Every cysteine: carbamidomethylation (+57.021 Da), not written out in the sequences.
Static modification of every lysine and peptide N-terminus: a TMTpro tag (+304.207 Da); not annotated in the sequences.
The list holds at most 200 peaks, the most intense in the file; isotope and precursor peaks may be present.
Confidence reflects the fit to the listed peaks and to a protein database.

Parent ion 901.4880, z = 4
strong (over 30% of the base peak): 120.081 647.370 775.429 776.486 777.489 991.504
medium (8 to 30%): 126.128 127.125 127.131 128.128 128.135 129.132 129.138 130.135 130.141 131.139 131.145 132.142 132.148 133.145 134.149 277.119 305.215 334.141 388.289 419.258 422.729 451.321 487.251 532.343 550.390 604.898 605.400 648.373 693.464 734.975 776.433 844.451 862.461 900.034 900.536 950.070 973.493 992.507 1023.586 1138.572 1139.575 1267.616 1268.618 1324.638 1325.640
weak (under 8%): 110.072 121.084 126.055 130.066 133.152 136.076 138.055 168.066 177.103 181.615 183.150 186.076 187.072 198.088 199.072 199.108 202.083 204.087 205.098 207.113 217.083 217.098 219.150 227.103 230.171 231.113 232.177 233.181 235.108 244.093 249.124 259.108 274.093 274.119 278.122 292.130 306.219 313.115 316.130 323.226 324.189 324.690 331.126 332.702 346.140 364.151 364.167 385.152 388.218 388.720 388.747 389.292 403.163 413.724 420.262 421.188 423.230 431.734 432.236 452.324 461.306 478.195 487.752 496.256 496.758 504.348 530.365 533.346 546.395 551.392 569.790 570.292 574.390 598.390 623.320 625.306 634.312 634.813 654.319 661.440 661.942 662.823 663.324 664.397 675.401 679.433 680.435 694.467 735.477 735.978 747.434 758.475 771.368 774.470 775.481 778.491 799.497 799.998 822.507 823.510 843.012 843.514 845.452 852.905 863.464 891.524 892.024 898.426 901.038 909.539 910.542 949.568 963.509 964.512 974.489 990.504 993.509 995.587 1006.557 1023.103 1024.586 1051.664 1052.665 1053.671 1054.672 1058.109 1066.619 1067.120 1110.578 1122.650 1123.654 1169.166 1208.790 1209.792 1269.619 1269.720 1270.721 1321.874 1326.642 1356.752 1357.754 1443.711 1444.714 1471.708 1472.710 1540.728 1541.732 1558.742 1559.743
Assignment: NIDQSEFEGFSFVNSEFLKPEVK
Probability correct: 99%
Other possibilities: none found
Chemical formula: C147[13C]21H255N31[15N]6O49
Mass error: +2.9 ppm
Backbone bonds with an ion: 21 of 22
Species: Mus musculus
Measured neutral mass: 3601.923 Da
What each peak is:
* 120.081 = Imm-F
* 121.084 = Imm-F 13C
* 126.128 = tag reporter
* 127.125 = tag reporter
* 127.131 = tag reporter
* 128.128 = tag reporter
* 128.135 = tag reporter
* 129.132 = tag reporter
* 129.138 = tag reporter
* 130.135 = tag reporter
* 130.141 = tag reporter
* 131.139 = tag reporter
* 131.145 = tag reporter
* 132.142 = tag reporter
* 132.148 = tag reporter
* 133.145 = tag reporter
* 133.152 = tag reporter
* 134.149 = tag reporter
* 177.103 = int GF-CO
* 187.072 = int EG
* 199.072 = int SE-H2O
* 199.108 = int PE-CO
* 202.083 = int NS
* 205.098 = int GF
* 207.113 = int FS-CO
* 217.083 = int SE
* 217.098 = int FS-H2O
* 227.103 = int PE
* 235.108 = int FS
* 244.093 = int DQ
* 249.124 = int EF-CO
* 259.108 = int EF-H2O
* 274.119 = int GFS-H2O
* 277.119 = int EF
* 278.122 = int EF 13C
* 292.130 = int GFS
* 305.215 = whole tag
* 306.219 = whole tag 13C
* 313.115 = int DQS-H2O
* 316.130 = int FEG-H2O
* 331.126 = int DQS
* 334.141 = int FEG
* 346.140 = int SEF-H2O
* 364.151 = int SEF
* 388.747 = y4^2+
* 419.258 = b1
* 420.262 = b1 13C
* 451.321 = y1
* 452.324 = y1 13C
* 478.195 = int NSEF
* 504.348 = a2
* 530.365 = int KP
* 532.343 = b2
* 533.346 = b2 13C
* 546.395 = int LK
* 550.390 = y2
* 551.392 = y2 13C
* 604.898 = y5^2+
* 605.400 = y5^2+ 13C
* 647.370 = b3
* 648.373 = b3 13C
* 661.440 = y6^2+
* 661.942 = y6^2+ 13C
* 679.433 = y3
* 680.435 = y3 13C
* 693.464 = int FLK
* 694.467 = int FLK 13C
* 734.975 = y7^2+
* 735.477 = y7^2+ 13C
* 735.978 = y7^2+ 13C2
* 747.434 = a4
* 758.475 = y4-H2O
* 775.429 = b4
* 776.433 = b4 13C
* 776.486 = y4
* 777.489 = y4 13C
* 778.491 = y4 13C2
* 799.497 = y8^2+
* 799.998 = y8^2+ 13C
* 822.507 = int EFLK
* 823.510 = int EFLK 13C
* 843.012 = y9^2+
* 843.514 = y9^2+ 13C
* 844.451 = b5-H2O
* 845.452 = b5-H2O 13C
* 862.461 = b5
* 863.464 = b5 13C
* 891.524 = y10-NH3^2+
* 892.024 = y10-NH3^2+ 13C
* 949.568 = y11^2+
* 950.070 = y11^2+ 13C
* 963.509 = a6
* 964.512 = a6 13C
* 973.493 = b6-H2O
* 974.489 = b6-H2O 13C
* 991.504 = b6
* 992.507 = b6 13C
* 993.509 = b6 13C2
* 1023.103 = y12^2+
* 1058.109 = y13-NH3^2+
* 1066.619 = y13^2+
* 1067.120 = y13^2+ 13C
* 1110.578 = a7
* 1138.572 = b7
* 1139.575 = b7 13C
* 1208.790 = y5
* 1209.792 = y5 13C
* 1267.616 = b8
* 1268.618 = b8 13C
* 1269.619 = b8 13C2
* 1321.874 = y6
* 1324.638 = b9
* 1325.640 = b9 13C
* 1326.642 = b9 13C2
* 1443.711 = a10
* 1444.714 = a10 13C
* 1471.708 = b10
* 1472.710 = b10 13C
* 1540.728 = b11-H2O
* 1541.732 = b11-H2O 13C
* 1558.742 = b11
* 1559.743 = b11 13C

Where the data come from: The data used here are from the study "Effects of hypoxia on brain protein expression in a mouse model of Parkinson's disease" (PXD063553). The origin of the sample is Mus musculus. Recorded for this sample: strain: C57BL/6J; material: substantia nigra; extract: phosphopeptide enrichment (Fe-NTA); method: TMTpro multiplex, Orbitrap LC-MS/MS; mixed conditions: alpha-synuclein monomer or preformed fibril injection, normoxia (21% oxygen) or hypoxia (11% oxygen). Peptides were generated by digestion with trypsin. Fragmented using HCD.